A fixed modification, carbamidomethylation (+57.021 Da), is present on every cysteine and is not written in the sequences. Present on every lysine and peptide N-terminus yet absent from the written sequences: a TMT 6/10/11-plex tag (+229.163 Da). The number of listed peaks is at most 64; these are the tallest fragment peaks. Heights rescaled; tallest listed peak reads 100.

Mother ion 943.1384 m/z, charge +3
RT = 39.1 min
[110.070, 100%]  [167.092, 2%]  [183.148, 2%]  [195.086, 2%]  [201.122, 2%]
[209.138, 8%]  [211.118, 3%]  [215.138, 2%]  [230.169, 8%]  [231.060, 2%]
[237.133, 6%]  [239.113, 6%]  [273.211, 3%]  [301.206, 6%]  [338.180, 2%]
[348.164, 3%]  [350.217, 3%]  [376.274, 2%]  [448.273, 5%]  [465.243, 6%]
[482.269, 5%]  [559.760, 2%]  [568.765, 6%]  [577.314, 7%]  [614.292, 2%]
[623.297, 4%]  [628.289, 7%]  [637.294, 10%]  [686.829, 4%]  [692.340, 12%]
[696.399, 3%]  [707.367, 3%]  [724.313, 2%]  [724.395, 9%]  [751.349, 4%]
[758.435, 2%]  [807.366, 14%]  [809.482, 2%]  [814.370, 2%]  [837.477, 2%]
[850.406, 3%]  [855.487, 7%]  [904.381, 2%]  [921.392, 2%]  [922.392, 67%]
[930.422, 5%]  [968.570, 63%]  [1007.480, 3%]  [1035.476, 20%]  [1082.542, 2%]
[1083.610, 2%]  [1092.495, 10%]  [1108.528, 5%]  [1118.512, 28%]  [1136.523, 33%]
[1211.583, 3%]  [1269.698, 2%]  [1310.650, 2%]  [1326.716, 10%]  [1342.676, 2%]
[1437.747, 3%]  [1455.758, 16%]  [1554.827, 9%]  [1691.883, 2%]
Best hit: AFEDDDITHVEGSVDPIRDIEII
Assignment confidence: confident
Modifications: only the fixed ones
Formula: C121[13C]4H196N29[15N]O44
Theoretical neutral mass: 2826.4126 Da
Matched intensity: 86%
Bonds covered: 14 of 22
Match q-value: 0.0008
Measured neutral mass: 2826.393 Da
Peptide ends: one end was not made by the enzyme
Stretches of unproven order: S13-D15, P16-I17, R18-I23
Fragment ions: 758.435 -> y6; 968.570 -> y8; 1269.698 -> y11; 1326.716 -> y12; 1455.758 -> y13; 1554.827 -> y14; 1691.883 -> y15; 301.206 -> b1; 448.273 -> b2; 577.314 -> b3; 692.340 -> b4; 807.366 -> b5; 922.392 -> b6; 1035.476 -> b7; 1136.523 -> b8; 637.294 -> b9(2+); 686.829 -> b10(2+); 751.349 -> b11(2+); 930.422 -> b15(2+); 1437.747 -> y13-H2O; 904.381 -> b6-H2O; 1118.512 -> b8-H2O; 628.289 -> b9-H2O(2+); 814.370 -> b13-H2O(2+); 273.211 -> a1; 1007.480 -> a7; 1108.528 -> a8; 209.138 -> int(HV-CO); 211.118 -> int(TH-CO); 215.138 -> int(IT); 231.060 -> int(DD); 237.133 -> int(HV); 239.113 -> int(TH); 338.180 -> int(THV); 482.269 -> int(DPIR); 724.395 -> int(PIRDIE); 110.070 -> Imm-H; 230.169 -> tag ion

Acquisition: The proteins underwent trypsin digestion. Fragmentation method: HCD.